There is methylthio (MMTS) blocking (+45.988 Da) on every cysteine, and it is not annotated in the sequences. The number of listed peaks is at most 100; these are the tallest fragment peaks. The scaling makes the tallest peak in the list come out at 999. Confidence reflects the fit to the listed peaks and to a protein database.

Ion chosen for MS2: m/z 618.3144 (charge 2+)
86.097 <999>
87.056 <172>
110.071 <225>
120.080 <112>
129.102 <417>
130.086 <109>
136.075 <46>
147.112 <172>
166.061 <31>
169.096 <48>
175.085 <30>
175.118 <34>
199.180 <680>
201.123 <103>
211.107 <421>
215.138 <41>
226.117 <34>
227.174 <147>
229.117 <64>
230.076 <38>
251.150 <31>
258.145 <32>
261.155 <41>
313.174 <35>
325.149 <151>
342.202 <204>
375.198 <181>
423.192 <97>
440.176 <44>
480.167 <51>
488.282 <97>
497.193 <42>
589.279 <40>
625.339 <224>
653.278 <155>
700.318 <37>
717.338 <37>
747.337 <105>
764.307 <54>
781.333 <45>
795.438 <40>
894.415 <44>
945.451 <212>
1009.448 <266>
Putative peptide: LIDLQTEM(+15.99)EK
Reliability: 0.99
PTMs: oxidation on M8 | Calculated mass: 1234.6115 Da | Precursor mass error: +2.2 ppm | Bond coverage: 6 of 9 | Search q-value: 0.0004 | Taxon: Saccharomyces cerevisiae | Measured neutral mass: 1234.614 Da | Residues the ladder does not order: T6-E7, M8-E9
Fragment ions: 86.097 (imm(L/I)); 129.102 (y1-H2O); 130.086 (y1-NH3); 147.112 (y1); 199.180 (a2); 201.123 (int(ID-CO)); 227.174 (b2); 229.117 (int(ID)); 258.145 (y2-H2O); 342.202 (b3); 423.192 (y3); 589.279 (y5-CH4SO); 653.278 (y5); 717.338 (y6-CH4SO); 764.307 (y6-NH3); 781.333 (y6); 894.415 (y7); 945.451 (y8-CH4SO); 1009.448 (y8)

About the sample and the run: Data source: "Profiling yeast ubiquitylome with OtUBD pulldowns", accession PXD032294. The sample material stems from Saccharomyces cerevisiae. Conditions of this sample: material: whole cell lysate, affinity pulldown eluate; medium: YPD; time: mid-exponential phase. The protein sample was treated with trypsin for digestion. The mass spectrometer used for acquisition was Q Exactive.